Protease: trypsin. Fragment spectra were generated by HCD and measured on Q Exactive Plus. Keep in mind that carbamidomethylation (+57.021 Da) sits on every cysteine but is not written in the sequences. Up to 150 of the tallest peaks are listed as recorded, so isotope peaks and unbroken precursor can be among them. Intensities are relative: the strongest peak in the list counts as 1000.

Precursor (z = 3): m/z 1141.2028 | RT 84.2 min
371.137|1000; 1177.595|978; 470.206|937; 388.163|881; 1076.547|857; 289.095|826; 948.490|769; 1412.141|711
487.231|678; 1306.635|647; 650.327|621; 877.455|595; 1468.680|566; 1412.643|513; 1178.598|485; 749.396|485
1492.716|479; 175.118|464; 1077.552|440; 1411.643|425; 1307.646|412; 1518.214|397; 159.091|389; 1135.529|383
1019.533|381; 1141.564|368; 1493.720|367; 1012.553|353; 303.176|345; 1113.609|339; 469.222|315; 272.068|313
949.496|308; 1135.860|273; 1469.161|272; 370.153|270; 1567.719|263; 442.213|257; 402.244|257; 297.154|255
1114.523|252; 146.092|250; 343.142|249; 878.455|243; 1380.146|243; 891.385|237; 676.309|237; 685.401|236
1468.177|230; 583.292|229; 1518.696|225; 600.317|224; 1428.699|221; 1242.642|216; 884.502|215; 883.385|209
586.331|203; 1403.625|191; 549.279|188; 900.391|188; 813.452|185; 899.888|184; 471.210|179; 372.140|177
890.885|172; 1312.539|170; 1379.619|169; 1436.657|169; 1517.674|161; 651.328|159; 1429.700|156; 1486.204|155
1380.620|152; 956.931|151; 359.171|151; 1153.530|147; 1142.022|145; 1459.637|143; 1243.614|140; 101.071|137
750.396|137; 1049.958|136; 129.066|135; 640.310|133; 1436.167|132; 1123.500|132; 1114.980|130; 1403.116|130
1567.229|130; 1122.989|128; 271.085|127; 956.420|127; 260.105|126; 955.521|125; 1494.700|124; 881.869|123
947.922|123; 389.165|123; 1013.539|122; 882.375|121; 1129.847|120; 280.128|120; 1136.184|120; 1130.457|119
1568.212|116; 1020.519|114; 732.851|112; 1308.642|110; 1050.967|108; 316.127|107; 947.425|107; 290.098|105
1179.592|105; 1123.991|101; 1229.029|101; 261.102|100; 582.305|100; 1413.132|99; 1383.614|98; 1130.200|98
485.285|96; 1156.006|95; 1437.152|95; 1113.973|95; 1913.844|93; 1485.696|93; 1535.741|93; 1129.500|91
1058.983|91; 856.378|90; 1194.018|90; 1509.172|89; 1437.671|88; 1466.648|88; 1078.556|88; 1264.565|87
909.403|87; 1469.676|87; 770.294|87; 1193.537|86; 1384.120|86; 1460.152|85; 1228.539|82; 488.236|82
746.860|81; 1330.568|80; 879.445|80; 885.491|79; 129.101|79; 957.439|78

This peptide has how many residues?
Peptide length = 31 residues.

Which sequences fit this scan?
QCVVIGSNTSAHDICSSLWETGAAQVTM(ox)VQR (99%)

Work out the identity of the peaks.
a1 101.071
int(GA) 129.066
Imm-W 159.091
y1 175.118
int(CV) 260.105
a2 261.102
b2-H2O 271.085
b2-NH3 272.068
b2 289.095
b2 isotope 290.098
y2 303.176
int(WE) 316.127
int(CVV) 359.171
b3-H2O 370.153
b3-NH3 371.137
b3-NH3 isotope 372.140
b3 388.163
b3 isotope 389.165
y3 402.244
b4-H2O 469.222
b4-NH3 470.206
b4-NH3 isotope 471.210
b4 487.231
b4 isotope 488.236
y4 549.279
b5-H2O 582.305
b5-NH3 583.292
y5-CH4SO 586.331
b5 600.317
b6-NH3 640.310
y5 650.327
y5 isotope 651.328
b13-H2O 2+ 676.309
y6-CH4SO 685.401
b14-H2O 2+ 732.851
y13 2+ 746.860
y6 749.396
y6 isotope 750.396
y7-CH4SO 813.452
b16-H2O 2+ 856.378
y7 877.455
y7 isotope 878.455
b17-H2O 2+ 899.888
b17-H2O 2+ isotope 900.391
y8 948.490
y8 isotope 949.496
y10-CH4SO 1012.553
y9 1019.533
b19-NH3 2+ 1049.958
y10 1076.547
y10 isotope 1077.552
y10 2nd isotope 1078.556
precursor-NH3 3+ 1135.529
precursor-NH3 3+ isotope 1135.860
y11 1177.595
y11 isotope 1178.598
y11 2nd isotope 1179.592
b23-H2O 2+ 1228.539
y12-CH4SO 1242.642
b24-NH3 2+ 1264.565
y12 1306.635
y12 isotope 1307.646
y12 2nd isotope 1308.642
y26-NH3 2+ 1403.116
y26-NH3 2+ isotope 1403.625
y26 2+ 1411.643
y26 2+ isotope 1412.141
y26 2+ 2nd isotope 1412.643
y27 2+ 1468.177
y27 2+ isotope 1468.680
y13 1492.716
y13 isotope 1493.720

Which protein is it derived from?
indole-3-pyruvate monooxygenase (Mp_6g01420, A0AAF6BME2), residues 344 to 374.

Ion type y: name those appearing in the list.
y1, y2, y3, y4, y5, y6, y7, y8, y9, y10, y11, y12, y13, y26 and y27.

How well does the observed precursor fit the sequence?
Compared with the calculated m/z (1141.2026), the error amounts to +0.1 ppm.